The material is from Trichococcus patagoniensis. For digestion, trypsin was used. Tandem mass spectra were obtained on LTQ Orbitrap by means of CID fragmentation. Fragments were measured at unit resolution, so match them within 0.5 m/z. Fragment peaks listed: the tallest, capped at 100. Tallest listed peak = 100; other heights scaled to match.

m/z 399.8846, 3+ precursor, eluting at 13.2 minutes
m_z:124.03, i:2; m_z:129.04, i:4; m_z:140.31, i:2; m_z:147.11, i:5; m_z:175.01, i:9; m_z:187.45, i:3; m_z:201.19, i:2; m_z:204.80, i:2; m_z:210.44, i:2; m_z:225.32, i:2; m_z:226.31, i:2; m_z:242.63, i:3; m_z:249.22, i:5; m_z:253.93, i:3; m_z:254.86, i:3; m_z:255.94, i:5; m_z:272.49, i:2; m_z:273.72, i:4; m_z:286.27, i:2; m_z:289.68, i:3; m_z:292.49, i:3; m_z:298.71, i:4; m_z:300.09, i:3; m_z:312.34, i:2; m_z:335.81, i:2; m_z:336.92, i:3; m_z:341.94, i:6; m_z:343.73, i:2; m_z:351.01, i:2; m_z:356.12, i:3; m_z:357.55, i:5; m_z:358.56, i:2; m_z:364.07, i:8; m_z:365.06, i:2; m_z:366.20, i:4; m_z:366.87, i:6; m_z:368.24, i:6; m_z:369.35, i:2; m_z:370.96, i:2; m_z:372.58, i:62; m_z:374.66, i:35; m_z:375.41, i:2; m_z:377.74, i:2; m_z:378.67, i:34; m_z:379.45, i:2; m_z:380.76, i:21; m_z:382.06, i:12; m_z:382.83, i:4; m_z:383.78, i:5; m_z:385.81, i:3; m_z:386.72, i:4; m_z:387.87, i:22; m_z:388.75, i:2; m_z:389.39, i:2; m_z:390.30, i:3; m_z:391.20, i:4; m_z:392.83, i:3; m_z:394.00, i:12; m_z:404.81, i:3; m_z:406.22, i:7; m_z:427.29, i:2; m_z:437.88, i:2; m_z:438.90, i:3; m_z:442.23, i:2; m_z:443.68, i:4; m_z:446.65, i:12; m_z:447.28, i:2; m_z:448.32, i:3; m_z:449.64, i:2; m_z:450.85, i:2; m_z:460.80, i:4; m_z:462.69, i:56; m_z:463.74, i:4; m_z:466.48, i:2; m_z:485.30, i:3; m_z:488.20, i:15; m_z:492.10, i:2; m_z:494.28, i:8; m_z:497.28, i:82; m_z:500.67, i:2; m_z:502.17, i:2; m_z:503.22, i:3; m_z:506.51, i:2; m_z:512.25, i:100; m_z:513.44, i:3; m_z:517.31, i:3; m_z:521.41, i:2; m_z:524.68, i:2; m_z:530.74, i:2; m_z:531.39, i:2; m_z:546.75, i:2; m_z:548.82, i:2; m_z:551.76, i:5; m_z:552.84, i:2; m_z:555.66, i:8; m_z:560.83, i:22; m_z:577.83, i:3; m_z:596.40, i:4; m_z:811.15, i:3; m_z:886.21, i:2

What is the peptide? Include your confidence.
- SSVINTVHNAR 99%

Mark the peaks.
147.11 → a2
175.01 → y1 or b2
394.00 → precursor-H2O+++
462.69 → y8++
497.28 → y4
512.25 → y9++ or b10++
555.66 → y10++
596.40 → y5

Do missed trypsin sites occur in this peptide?
None were missed.